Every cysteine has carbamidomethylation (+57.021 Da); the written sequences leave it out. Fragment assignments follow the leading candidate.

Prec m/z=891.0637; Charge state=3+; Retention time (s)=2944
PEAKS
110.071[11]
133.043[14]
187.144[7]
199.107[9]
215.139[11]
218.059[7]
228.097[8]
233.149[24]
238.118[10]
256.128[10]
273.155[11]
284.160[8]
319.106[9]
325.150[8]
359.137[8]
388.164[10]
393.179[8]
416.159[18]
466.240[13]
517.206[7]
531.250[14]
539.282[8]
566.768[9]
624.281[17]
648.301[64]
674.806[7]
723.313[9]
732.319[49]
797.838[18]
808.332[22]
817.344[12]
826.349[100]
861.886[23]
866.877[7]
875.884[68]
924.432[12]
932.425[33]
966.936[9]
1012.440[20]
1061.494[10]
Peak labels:
826.349  b16++
875.884  b17++
648.301  y6
732.319  b14++
932.425  b18++
233.149  y2
808.332  y7
1012.440  b19++
416.159  internal CPTG
797.838  b15++
624.281  b12++
133.043  imm(C(cam))
531.250  b10++
466.240  b4
924.432  b9
817.344  b16-H2O++
215.139  y2-H2O
110.071  imm(H)
1061.494  b10
388.164  internal GGCL
256.128  internal PTG
238.118  internal PTG-H2O
566.768  b11++
199.107  internal PT
723.313  b14-H2O++
319.106  internal TGC
359.137  internal CPT
393.179  y3
674.806  b13++
218.059  internal GC
866.877  b17-H2O++
517.206  internal PTGCT
Call: RPPDAGGCLHADTDMGVLCPTGCTL, probability 0.99
Modifications: only the fixed ones
Formula: C108H175N33O38S4
Theoretical neutral mass: 2670.1659 Da
Explained intensity: 89%
Backbone bonds with an ion: 14 of 24
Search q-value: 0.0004
From protein: Fibrinogen beta chain (Fgb, Q8K0E8)
Protein positions: 78-102
Protein's organism: Mus musculus

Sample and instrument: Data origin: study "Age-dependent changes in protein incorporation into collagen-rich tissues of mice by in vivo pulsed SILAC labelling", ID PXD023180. This sample is of Mus musculus origin. Enzymatic digestion was performed using trypsin. Fragmentation type: HCD.